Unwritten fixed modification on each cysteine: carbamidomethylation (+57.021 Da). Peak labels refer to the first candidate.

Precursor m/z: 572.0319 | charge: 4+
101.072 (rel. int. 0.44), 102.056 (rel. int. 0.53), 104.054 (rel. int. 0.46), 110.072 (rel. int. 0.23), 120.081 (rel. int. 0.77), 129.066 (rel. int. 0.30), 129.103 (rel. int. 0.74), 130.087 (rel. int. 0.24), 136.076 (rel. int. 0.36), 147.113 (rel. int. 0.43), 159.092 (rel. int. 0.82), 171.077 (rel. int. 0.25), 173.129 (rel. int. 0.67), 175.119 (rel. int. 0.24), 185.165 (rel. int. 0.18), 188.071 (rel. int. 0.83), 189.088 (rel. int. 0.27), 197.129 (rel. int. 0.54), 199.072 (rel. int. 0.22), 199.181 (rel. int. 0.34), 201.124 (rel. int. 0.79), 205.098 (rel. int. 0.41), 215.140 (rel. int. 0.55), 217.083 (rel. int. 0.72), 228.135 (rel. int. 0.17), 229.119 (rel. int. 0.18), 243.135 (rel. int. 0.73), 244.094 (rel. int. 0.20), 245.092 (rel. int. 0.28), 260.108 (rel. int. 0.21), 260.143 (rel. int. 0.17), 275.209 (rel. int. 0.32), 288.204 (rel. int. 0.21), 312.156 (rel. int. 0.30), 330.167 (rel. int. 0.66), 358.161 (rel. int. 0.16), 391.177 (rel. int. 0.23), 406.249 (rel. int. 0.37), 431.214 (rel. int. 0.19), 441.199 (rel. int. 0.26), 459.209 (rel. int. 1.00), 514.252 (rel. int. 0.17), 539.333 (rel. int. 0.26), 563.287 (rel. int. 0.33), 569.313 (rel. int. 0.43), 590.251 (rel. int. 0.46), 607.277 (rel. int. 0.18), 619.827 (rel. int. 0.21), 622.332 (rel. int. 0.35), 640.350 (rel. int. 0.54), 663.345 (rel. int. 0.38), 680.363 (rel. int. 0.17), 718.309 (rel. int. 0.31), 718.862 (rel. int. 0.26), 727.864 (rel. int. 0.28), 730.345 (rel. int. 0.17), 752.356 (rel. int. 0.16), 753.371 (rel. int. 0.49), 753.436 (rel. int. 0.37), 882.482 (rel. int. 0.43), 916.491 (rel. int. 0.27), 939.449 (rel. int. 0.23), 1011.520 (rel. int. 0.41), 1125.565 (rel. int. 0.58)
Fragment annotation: 147.113 = y(1) +K, 275.209 = y(2) +K, 406.249 = y(3) +M, 569.313 = y(4) +Y, 640.350 = y(5) +A, 753.436 = y(6) +L, 882.482 = y(7) +E, 1011.520 = y(8) +E, 1125.565 = y(9) +N, 563.287 = y(9)^2, 619.827 = y(10)^2 +L, 663.345 = y(11)^2 +S, 727.864 = y(12)^2 +E, 217.083 = b(2) +TD, 330.167 = b(3) +L, 459.209 = b(4) +E, 590.251 = b(5) +M, 718.309 = b(6) +Q, 129.103 = y(1)-18, 130.087 = y(1)-17, 718.862 = y(12)-18^2, 199.072 = b(2)-18, 312.156 = b(3)-18, 441.199 = b(4)-18, 189.088 = a(2), 431.214 = a(4), 173.129 = internal SL-28, 201.124 = internal SL, 215.140 = internal LE-28, 228.135 = internal LN, 229.119 = internal DL, 243.135 = internal LE, 244.094 = internal NE, 260.108 = internal MQ, 260.143 = internal MK, 358.161 = internal DLE, 101.072 = Imm-Q, 102.056 = Imm-E, 104.054 = Imm-M, 136.076 = Imm-Y
Likeliest peptide: TDLEMQIESLNEELAYMKK - confident
Chemical formula: C98H161N23O35S2; Monoisotopic mass: 2284.0967 Da; Matched intensity: 67%; Precursor neutral mass: 2284.098 Da; Residues whose order the peaks leave open: T1-D2

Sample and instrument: The sample originates from Homo sapiens. Sample conditions: material: bladder tissue; method: LC-MS/MS, Q Exactive HF. For digestion, trypsin was used. Ion dissociation was performed by HCD.